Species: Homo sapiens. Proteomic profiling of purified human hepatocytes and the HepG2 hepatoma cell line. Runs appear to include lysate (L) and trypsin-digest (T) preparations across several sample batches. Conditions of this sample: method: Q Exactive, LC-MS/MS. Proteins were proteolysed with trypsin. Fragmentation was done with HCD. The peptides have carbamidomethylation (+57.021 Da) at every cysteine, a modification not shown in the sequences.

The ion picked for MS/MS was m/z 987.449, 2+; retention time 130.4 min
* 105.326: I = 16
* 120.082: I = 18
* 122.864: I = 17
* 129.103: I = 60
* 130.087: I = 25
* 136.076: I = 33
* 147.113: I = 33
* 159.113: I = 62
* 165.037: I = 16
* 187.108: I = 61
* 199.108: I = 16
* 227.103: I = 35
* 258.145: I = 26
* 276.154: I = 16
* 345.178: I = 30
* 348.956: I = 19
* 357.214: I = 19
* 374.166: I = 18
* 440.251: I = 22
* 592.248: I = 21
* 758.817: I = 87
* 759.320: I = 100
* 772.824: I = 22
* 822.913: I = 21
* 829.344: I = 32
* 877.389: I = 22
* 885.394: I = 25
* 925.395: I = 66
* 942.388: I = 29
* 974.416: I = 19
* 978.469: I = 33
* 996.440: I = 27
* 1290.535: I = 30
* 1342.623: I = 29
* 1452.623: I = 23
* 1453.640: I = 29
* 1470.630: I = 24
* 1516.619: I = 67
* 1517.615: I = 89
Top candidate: SVIGTPEFM(ox)APEMYEEK 99%
Mods: oxidation on M9; Theoretical neutral mass: 1972.8798 Da; Explained intensity: 73%; Bonds covered: 8 of 16; Neutral mass: 1972.883 Da
Fragment matches: {"120.082": "immonium F", "129.103": "y1-H2O", "130.087": "y1-NH3", "136.076": "immonium Y", "147.113": "y1", "159.113": "a2", "187.108": "b2", "199.108": "internal TP", "227.103": "internal PE", "258.145": "y2-H2O", "276.154": "y2", "357.214": "b4", "440.251": "b5-H2O", "758.817": "y12++", "759.320": "y12++ isotope", "829.344": "y14-NH3++", "885.394": "y15-H2O++", "925.395": "y7", "978.469": "b9", "996.440": "y8", "1290.535": "y10", "1516.619": "y12", "1517.615": "y12 isotope"}